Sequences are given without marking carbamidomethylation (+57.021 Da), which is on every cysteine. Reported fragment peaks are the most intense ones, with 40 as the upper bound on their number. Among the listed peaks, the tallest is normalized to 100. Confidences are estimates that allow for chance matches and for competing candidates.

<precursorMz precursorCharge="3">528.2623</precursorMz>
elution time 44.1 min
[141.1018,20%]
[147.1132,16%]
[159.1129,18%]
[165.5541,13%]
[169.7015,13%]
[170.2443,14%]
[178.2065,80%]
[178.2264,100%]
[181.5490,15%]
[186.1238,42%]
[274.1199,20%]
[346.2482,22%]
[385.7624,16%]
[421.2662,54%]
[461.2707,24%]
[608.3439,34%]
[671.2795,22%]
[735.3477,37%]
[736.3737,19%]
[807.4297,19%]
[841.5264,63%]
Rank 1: LCEK[+114.0429]MAQFDAKK
P(correct): 0.99
Other possibilities: none in contention
Mods: a diglycine remnant of ubiquitin on K4; Calculated monoisotopic mass: 1581.7643 Da; Matched intensity: 26%; Backbone bonds with an ion: 7 of 11; Protein match: Elongation factor 1-gamma (EEF1G, P26641); Residues: 209-220; Species: Homo sapiens; Precursor neutral mass: 1581.765 Da; Residues whose order the peaks leave open: E3-M5, A6-Q7, A10-K11
Identified fragments:
735.3477  y11^2
608.3439  y5
461.2707  y4
346.2482  y3
274.1199  b2
807.4297  y7
147.1132  y1

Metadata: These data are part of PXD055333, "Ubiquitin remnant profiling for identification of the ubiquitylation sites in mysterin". The sample analysed here came from Homo sapiens. Sample details: strain: HEK293T; material: cells; genotype: mysterin RZ finger mutant (H4509A) overexpression; extract: K-ε-GG ubiquitin remnant peptide enrichment. Protease for the digest: trypsin. Fragment spectra were generated by HCD and measured on Orbitrap Fusion Lumos.